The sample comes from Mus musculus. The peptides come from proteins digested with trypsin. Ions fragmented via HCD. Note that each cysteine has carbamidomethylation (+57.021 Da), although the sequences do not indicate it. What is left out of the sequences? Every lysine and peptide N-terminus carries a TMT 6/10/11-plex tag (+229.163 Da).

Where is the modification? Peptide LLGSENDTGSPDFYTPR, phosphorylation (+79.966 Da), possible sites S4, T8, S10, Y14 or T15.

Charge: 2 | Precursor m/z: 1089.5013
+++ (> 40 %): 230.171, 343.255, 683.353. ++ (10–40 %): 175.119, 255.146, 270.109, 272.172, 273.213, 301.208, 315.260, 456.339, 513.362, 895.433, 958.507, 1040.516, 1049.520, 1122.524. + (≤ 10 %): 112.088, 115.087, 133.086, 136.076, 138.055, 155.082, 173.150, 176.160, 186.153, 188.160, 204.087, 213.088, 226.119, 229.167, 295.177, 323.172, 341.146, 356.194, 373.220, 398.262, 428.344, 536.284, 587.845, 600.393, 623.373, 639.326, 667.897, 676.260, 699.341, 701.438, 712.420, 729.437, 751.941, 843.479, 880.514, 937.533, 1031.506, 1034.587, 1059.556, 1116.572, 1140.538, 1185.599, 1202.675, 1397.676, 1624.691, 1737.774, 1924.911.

b8 at 1059.556 and b9 at 1116.572: consistent with S10, not with T8. Take y4 at 536.284, y5 at 683.353 and y7 at 895.433: this evidence fits S10 and not Y14. The ions y3 at 373.220, y5 at 683.353 and y7 at 895.433 fit S10 and not T15. Site assignment: S10 (LLGSENDTGS(ph)PDFYTPR).

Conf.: 0.99
Labelled peaks:
y1	175.119
y2	272.172
y3	373.220
y4	536.284
y5	683.353
y7	895.433
b1	343.255
b2	456.339
b3	513.362
b4	600.393
b5	729.437
b6	843.479
b7	958.507
b8	1059.556
b9	1116.572
y2-17	255.146
y3-17	356.194
y10-98	1122.524
y16-98	1737.774
b10-98	1185.599
b12-98	1397.676
a1	315.260
a2	428.344
a5	701.438
prec-98(2+)	1040.516
internal PD	213.088
imm. R-17	112.088
imm. Y	136.076
cleaved tag	230.171